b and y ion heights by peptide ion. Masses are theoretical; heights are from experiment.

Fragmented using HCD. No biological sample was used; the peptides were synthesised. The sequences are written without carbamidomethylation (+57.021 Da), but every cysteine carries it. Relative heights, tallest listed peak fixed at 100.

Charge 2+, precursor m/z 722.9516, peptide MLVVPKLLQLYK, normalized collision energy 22
147.113|8 y(1)
245.132|29 b(2)
310.176|8 y(2)
344.200|71 b(3)
423.260|3 y(3)
443.269|35 b(4)
501.821|12 y(8)++
511.825|2 b(9)++
551.355|22 y(9)++
568.367|4 b(10)++
600.889|29 y(10)++
649.899|2 b(11)++
657.431|6 y(11)++
664.403|3 y(5)
777.487|3 y(6)
781.500|2 b(7)
894.585|3 b(8)
905.582|2 y(7)
1002.635|100 y(8)
1022.643|4 b(9)
1101.703|15 y(9)
1135.727|5 b(10)
1200.771|11 y(10)
1298.791|4 b(11)

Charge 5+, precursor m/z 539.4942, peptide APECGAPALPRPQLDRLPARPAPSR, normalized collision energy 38
169.097|41 b(2)
175.119|21 y(1)
298.140|6 b(3)
359.204|7 y(3)
374.228|19 y(10)+++
426.246|10 y(8)++
430.241|4 y(4)
482.788|13 y(9)++
515.192|5 b(5)
525.302|21 y(14)+++
527.294|29 y(5)
560.839|22 y(10)++
586.229|4 b(6)
609.687|17 y(16)+++
647.382|8 y(17)+++
671.061|16 y(18)+++
703.411|100 y(19)+++
727.091|11 y(20)+++
746.098|36 y(21)+++
787.393|8 b(15)++
799.441|9 y(22)+++

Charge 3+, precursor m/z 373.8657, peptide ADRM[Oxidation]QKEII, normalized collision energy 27
132.102|59 y(1)
187.071|5 b(2)
245.186|3 y(2)
343.172|8 b(3)
373.684|17 b(6)++
438.206|100 b(7)++
490.208|6 b(4)
494.748|43 b(8)++
502.324|2 y(4)
524.776|8 y(8)++
618.266|28 b(5)
746.361|12 b(6)
875.404|15 b(7)

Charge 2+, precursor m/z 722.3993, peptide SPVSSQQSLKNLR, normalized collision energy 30
175.119|36 y(1)
185.092|45 b(2)
284.160|45 b(3)
530.341|13 y(4)
537.307|15 y(9)++
580.823|78 y(10)++
630.357|20 y(11)++
678.883|74 y(12)++
730.457|37 y(6)
858.516|52 y(7)
986.574|41 y(8)
1073.606|51 y(9)
1160.638|100 y(10)
1259.707|28 y(11)

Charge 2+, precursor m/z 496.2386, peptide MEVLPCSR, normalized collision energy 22
175.119|1 y(1)
260.121|5 y(4)++
261.090|59 b(2)
262.151|1 y(2)
316.663|2 y(5)++
360.159|55 b(3)
366.197|2 y(6)++
422.182|1 y(3)
430.718|2 y(7)++
473.243|16 b(4)
519.234|100 y(4)
632.318|39 y(5)
731.387|62 y(6)
860.429|14 y(7)

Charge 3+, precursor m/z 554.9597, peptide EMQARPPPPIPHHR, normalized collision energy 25
175.119|15 y(1)
261.090|5 b(2)
273.648|95 y(4)++
312.178|6 y(2)
357.174|32 b(6)++
405.700|74 b(7)++
454.226|100 b(8)++
502.753|61 b(9)++
524.296|21 y(9)++
559.295|9 b(10)++
602.346|19 y(10)++
616.287|27 b(5)
637.865|44 y(11)++
701.894|76 y(12)++
756.426|65 y(6)
853.479|8 y(7)
1117.582|23 b(10)

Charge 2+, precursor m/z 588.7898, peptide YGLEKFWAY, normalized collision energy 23
182.081|87 y(1)
221.092|28 b(2)
253.118|50 y(2)
334.176|13 b(3)
439.198|5 y(3)
462.734|8 b(7)++
463.219|19 b(4)
478.747|17 y(7)++
498.253|42 b(8)++
586.266|4 y(4)
591.314|7 b(5)
714.361|20 y(5)
738.382|11 b(6)
843.404|41 y(6)
924.461|55 b(7)
956.488|25 y(7)
995.499|100 b(8)
1013.509|37 y(8)

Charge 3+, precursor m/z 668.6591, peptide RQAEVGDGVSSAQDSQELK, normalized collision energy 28
147.113|20 y(1)
260.197|10 y(2)
378.685|8 b(7)++
407.196|13 b(8)++
424.211|13 y(7)++
456.730|20 b(9)++
459.730|13 y(8)++
485.247|14 b(4)
500.246|19 b(10)++
546.762|7 y(10)++
584.315|8 b(5)
604.330|17 y(5)
641.337|12 b(6)
719.357|39 y(6)
756.363|14 b(7)
813.385|100 b(8)
847.416|41 y(7)
912.453|45 b(9)
918.453|37 y(8)
999.485|9 b(10)
1005.485|34 y(9)
1092.517|59 y(10)

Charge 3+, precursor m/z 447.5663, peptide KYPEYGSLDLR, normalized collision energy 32
175.119|15 y(1)
195.113|1 b(3)++
258.661|3 y(4)++
259.634|1 b(4)++
288.203|100 y(2)
292.166|10 b(2)
302.177|1 y(5)++
369.676|1 b(6)++
389.218|4 b(3)
403.230|51 y(3)
516.314|19 y(4)
518.261|34 b(4)
525.267|1 y(9)++
603.346|22 y(5)
660.367|35 y(6)
681.324|2 b(5)
738.346|4 b(6)
823.431|4 y(7)
825.378|3 b(7)
952.473|1 y(8)

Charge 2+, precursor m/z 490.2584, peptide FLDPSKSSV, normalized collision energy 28
118.086|3 y(1)
205.118|2 y(2)
261.160|35 b(2)
292.150|1 y(3)
302.669|10 y(6)++
360.182|4 y(7)++
376.187|24 b(3)
420.245|8 y(4)
431.719|1 b(8)++
507.277|10 y(5)
560.271|1 b(5)
604.330|100 y(6)
688.366|1 b(6)
719.357|72 y(7)
775.398|1 b(7)
832.441|8 y(8)
862.430|2 b(8)

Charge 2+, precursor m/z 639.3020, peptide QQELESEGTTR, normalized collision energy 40
175.119|52 y(1)
257.124|14 b(2)
276.167|7 y(2)
386.167|8 b(3)
434.236|61 y(4)
563.278|23 y(5)
650.310|100 y(6)
779.353|86 y(7)
892.437|54 y(8)
1021.480|61 y(9)

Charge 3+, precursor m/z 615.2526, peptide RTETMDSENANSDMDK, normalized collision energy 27
147.113|39 y(1)
258.156|7 b(2)
262.140|44 y(2)
488.246|46 b(4)
568.238|39 b(10)++
595.239|51 y(5)
619.287|42 b(5)
709.282|87 y(6)
734.314|100 b(6)
780.319|39 y(7)
821.346|48 b(7)
894.362|66 y(8)
950.388|56 b(8)
1064.431|16 b(9)

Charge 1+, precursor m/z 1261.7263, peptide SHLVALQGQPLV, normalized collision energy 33
225.098|57 b(2)
328.223|13 y(3)
338.182|100 b(3)
437.251|58 b(4)
508.288|82 b(5)
621.372|48 b(6)
749.430|23 b(7)
806.452|18 b(8)
934.510|17 b(9)

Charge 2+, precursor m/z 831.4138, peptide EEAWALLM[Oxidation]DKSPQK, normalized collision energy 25
147.113|17 y(1)
259.092|15 b(2)
275.171|6 y(2)
330.130|52 b(3)
372.224|74 y(3)
459.256|54 y(4)
516.209|21 b(4)
538.294|6 y(9)++
573.813|16 y(10)++
587.246|39 b(5)
587.351|47 y(5)
645.805|2 b(11)++
666.853|54 y(11)++
694.332|2 b(12)++
700.330|35 b(6)
702.371|100 y(12)++
702.378|100 y(6)
758.361|8 b(13)++
766.893|16 y(13)++
813.414|30 b(7)
849.413|51 y(7)
960.450|5 b(8)
962.498|68 y(8)
1075.476|10 b(9)
1075.582|61 y(9)
1146.619|61 y(10)
1203.571|11 b(10)
1290.604|31 b(11)
1332.698|11 y(11)
1387.656|1 b(12)
1403.735|6 y(12)
1515.715|10 b(13)